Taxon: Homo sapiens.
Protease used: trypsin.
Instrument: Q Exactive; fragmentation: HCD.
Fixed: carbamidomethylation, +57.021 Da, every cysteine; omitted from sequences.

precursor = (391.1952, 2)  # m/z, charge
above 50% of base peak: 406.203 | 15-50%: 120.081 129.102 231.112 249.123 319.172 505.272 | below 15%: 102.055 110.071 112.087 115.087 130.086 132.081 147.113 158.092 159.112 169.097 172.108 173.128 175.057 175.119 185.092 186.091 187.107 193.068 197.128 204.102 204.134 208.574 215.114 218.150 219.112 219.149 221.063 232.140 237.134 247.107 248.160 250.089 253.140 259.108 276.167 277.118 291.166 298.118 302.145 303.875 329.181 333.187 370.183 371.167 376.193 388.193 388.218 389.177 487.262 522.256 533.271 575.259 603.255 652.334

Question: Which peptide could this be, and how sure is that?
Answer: EFVSSGR (99%)

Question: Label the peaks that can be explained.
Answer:
| m/z | ion |
|---|---|
| 102.055 | a1 |
| 112.087 | imm(R-17) |
| 120.081 | imm(F) |
| 158.092 | y1-17 |
| 159.112 | internal-VS-28 |
| 169.097 | internal-VS-18 |
| 175.119 | y1 |
| 187.107 | internal-VS |
| 215.114 | y2-17 |
| 232.140 | y2 |
| 249.123 | a2 |
| 253.140 | y5^2 |
| 259.108 | b2-18 |
| 277.118 | b2 |
| 302.145 | y3-17 |
| 319.172 | y3 |
| 388.193 | y4-18 |
| 389.177 | y4-17 |
| 406.203 | y4 |
| 487.262 | y5-18 |
| 505.272 | y5 |
| 652.334 | y6 |

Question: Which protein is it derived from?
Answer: Complement C1r subcomponent-like protein (C1RL, Q9NZP8), residues 127 to 133.

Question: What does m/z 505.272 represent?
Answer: m/z 505.272 represents y5, namely the last 5 residues (VSSGR), charge 1+.